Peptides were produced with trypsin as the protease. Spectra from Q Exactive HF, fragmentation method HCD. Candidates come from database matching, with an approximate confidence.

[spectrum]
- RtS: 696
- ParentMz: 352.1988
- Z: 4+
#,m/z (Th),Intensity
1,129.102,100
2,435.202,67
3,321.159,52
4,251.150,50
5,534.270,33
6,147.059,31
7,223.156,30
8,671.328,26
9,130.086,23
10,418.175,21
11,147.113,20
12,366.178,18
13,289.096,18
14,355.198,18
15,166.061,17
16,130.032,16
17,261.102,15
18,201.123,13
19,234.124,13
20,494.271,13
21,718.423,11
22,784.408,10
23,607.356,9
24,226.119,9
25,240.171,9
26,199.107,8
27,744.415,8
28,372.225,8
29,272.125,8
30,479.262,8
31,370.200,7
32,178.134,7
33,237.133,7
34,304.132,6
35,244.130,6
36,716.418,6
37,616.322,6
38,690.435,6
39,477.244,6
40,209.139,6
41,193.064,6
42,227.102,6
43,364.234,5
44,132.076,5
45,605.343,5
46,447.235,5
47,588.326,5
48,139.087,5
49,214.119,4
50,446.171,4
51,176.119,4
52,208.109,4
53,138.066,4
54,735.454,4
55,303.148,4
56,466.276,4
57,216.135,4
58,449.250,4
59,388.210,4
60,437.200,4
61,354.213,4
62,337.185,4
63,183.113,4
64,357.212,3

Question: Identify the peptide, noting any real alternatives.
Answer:
  KKDLHLHVNC(+71.04)K (confidence 0.90)

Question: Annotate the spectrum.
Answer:
129.102,b2++
130.086,y1-NH3
147.113,y1
209.139,HV-CO internal
214.119,VN internal
216.135,KD-CO internal
223.156,LH-CO internal
237.133,HV internal
240.171,b2-NH3
244.130,KD internal
251.150,LH internal
261.102,NC(+71.04)-CO internal
289.096,NC(+71.04) internal
303.148,y2-H2O
304.132,y2-NH3
321.159,y2
354.213,b3-H2O
355.198,b3-NH3
357.212,KDL internal
364.234,LHL internal
366.178,DLH internal
372.225,b3
388.210,HLH internal
418.175,y3-NH3
435.202,y3
479.262,DLHL internal
494.271,KDLH internal
534.270,y4
605.343,b5-NH3
671.328,y5
718.423,b6-NH3
735.454,b6
784.408,y6

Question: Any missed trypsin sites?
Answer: The sequence shows 2: after K1 and K2.

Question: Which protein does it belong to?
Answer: Scavenger receptor cysteine-rich domain-containing protein DMBT1 (A0A8V0XCF9), residues 1116 to 1126; number of other genes with the same peptide: 1.